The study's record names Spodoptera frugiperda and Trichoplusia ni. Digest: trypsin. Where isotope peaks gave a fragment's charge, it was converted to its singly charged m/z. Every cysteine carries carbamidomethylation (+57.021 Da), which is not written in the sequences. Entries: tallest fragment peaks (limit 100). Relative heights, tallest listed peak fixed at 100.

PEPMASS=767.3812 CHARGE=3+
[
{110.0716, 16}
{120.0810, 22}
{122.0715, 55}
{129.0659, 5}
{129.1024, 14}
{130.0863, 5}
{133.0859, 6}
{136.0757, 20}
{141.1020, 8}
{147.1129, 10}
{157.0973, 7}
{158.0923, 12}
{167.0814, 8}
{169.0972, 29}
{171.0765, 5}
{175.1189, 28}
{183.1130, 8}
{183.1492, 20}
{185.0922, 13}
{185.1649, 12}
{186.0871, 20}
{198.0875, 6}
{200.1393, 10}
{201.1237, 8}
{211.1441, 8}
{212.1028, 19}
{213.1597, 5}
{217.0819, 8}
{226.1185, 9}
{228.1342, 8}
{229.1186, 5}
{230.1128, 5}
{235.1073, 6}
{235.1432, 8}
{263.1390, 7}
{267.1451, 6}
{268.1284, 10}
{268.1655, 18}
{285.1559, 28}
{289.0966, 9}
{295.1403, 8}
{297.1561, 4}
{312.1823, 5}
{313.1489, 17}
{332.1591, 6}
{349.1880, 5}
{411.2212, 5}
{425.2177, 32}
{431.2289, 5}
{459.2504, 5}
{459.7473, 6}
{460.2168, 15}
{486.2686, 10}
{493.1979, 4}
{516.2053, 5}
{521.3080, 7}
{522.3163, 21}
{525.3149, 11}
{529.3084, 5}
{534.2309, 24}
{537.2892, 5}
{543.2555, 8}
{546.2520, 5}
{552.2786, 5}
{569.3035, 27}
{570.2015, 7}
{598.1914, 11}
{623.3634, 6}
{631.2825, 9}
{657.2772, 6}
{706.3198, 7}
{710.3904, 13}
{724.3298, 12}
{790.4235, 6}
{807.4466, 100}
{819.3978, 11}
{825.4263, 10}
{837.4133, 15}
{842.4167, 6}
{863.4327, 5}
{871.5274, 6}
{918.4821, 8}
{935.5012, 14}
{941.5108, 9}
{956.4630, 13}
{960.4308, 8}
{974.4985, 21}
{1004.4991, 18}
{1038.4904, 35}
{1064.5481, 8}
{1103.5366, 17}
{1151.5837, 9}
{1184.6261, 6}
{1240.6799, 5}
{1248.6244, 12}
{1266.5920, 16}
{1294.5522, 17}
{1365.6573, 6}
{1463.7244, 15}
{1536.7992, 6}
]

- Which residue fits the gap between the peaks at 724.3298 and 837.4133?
  The separation is 113.0835, consistent with leucine or isoleucine (L/I) at residue mass 113.0841.

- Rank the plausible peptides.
  PSFQTYLPNTSEQPSTPLHR (confidence 99%)

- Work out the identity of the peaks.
  m/z 110.0716: imm(H)
m/z 120.0810: imm(F)
m/z 136.0757: imm(Y)
m/z 157.0973: a2
m/z 158.0923: y1-NH3
m/z 167.0814: b2-H2O
m/z 175.1189: y1
m/z 185.0922: b2
m/z 295.1403: internal PNT-H2O
m/z 312.1823: y2
m/z 313.1489: internal PNT
m/z 332.1591: b3
m/z 459.2504: y8-H2O++
m/z 459.7473: y8-NH3++
m/z 460.2168: b4
m/z 522.3163: y4
m/z 543.2555: b5-H2O
m/z 623.3634: y5
m/z 706.3198: b6-H2O
m/z 710.3904: y6
m/z 724.3298: b6
m/z 790.4235: y7-NH3
m/z 807.4466: y7
m/z 819.3978: b7-H2O
m/z 837.4133: b7
m/z 918.4821: y8-NH3
m/z 935.5012: y8
m/z 1064.5481: y9
m/z 1151.5837: y10
m/z 1463.7244: y13